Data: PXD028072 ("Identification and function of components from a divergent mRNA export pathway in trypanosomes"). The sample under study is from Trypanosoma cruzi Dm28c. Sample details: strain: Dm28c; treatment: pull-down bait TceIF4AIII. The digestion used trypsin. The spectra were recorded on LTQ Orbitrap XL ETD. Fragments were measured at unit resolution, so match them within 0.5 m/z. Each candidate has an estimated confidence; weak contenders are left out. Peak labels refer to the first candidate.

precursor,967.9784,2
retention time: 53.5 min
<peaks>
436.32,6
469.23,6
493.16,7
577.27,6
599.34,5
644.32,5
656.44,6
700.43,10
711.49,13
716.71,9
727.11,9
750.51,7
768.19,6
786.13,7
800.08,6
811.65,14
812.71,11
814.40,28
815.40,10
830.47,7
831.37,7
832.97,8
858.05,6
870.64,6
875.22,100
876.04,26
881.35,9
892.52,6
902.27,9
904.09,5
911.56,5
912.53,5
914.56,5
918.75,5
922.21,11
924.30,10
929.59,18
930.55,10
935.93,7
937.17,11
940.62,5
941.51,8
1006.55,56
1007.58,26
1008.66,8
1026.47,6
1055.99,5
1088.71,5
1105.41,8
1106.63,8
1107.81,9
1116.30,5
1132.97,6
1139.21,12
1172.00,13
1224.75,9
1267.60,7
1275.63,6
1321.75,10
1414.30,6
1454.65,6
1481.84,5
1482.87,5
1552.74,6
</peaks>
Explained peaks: 711.49 y(7), 1006.55 y(10) +PVV, 1321.75 y(13) +SEV, 1481.84 y(14) +C(cam), 1552.74 y(15) +A, 875.22 y(17)++ +PV, 918.75 y(18)++ +S, 830.47 b(8), 929.59 b(9) +V, 1026.47 b(10) +P, 1224.75 b(12) +VV, 892.52 y(9)-NH3, 1088.71 y(11)-NH3, 436.32 b(5)-H2O, 911.56 b(9)-H2O, 930.55 b(9) isotope, 1007.58 y(10) isotope, 1482.87 y(14) isotope
Ranked matches:
- VSPVAC(cam)SEVPVVAFDSSGK 99%
Modified residues: carbamidomethylation on C6; Elemental formula: C84H135N21O29S; Mass error: -1.7 ppm; Bond coverage: 9 of 18; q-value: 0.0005; From protein: Pre-mRNA-processing factor 19 (TCDM_08984, V5AR37); Protein positions: 106-124